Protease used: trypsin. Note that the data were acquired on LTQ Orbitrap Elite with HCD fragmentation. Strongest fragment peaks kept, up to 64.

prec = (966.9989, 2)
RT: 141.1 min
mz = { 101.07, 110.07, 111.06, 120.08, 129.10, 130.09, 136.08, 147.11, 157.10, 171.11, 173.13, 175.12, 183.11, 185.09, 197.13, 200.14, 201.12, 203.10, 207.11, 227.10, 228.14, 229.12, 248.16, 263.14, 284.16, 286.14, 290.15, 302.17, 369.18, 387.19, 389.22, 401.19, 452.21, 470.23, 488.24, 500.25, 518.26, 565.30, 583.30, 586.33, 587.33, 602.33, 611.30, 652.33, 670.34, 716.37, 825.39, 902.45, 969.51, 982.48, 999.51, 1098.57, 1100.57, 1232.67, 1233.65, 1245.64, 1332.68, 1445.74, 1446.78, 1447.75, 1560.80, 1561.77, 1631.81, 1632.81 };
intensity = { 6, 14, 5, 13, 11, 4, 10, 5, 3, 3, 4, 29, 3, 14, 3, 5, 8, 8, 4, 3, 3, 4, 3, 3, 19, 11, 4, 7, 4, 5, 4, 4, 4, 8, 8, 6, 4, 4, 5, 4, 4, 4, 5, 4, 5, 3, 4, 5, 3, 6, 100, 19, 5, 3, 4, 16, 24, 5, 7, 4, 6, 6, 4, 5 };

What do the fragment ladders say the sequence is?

A precursor at m/z 966.9989 with charge 2+ means a neutral mass of 1931.983 Da.

y ions read from the C-terminal end; the starting point is water plus a proton (19.018):
y1 175.12: +156.10 = R
y2 290.15: +115.03 = D
y3 389.22: +99.07 = V
y5 602.33: +213.11 = a gap that may be G + R, or N + V (this step gives no order)
y6 716.37: +114.04 = N
y7 902.45: +186.08 = W
y8 999.51: +97.06 = P
y9 1098.57: +99.06 = V
y10 1245.64: +147.07 = F
y11 1332.68: +87.04 = S
y12 1445.74: +113.06 = L/I
y ion 1631.81: +186.07 = a gap that may be W, or A + D, or E + G (this step gives no order)
From the final y ion to the full peptide (MH+): 301.18 = an unread stretch

We read the b series from the N-terminus, starting from a proton (1.007):
b2 203.10: +202.09 = a gap that may be A + M, or T + T (this step gives no order)
b3 302.17: +99.07 = V
b ion 488.24: +186.07 = a gap that may be W, or A + D, or E + G (this step gives no order)

The steps fix {202.09}V{186.07}LSFVPWN{213.11}VDR, where a mass stands for residues that they leave open. L = Leu or Ile.

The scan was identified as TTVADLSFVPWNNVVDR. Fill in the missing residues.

TT weighs 202.095, for the gap of 202.09.
AD weighs 186.064, for the gap of 186.07.
NV weighs 213.111, for the gap of 213.11.
The peptide's calculated mass is 1931.974 Da.

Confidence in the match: 99%
Marked peaks: {"175.12": "y1", "290.15": "y2", "389.22": "y3", "602.33": "y5", "716.37": "y6", "902.45": "y7", "999.51": "y8", "500.25": "y8^2", "1098.57": "y9", "1245.64": "y10", "1332.68": "y11", "1445.74": "y12", "1560.80": "y13", "1631.81": "y14", "203.10": "b2", "302.17": "b3", "488.24": "b5", "982.48": "y8-NH3", "185.09": "b2-H2O", "284.16": "b3-H2O", "470.23": "b5-H2O", "583.30": "b6-H2O", "670.34": "b7-H2O", "171.11": "VA internal", "173.13": "TV-CO internal", "183.11": "TV-H2O internal", "197.13": "VP internal", "201.12": "TV internal", "229.12": "DL internal", "286.14": "VAD internal", "387.19": "TVAD internal", "611.30": "PWNNV internal", "120.08": "F immonium", "1632.81": "y14 13C"}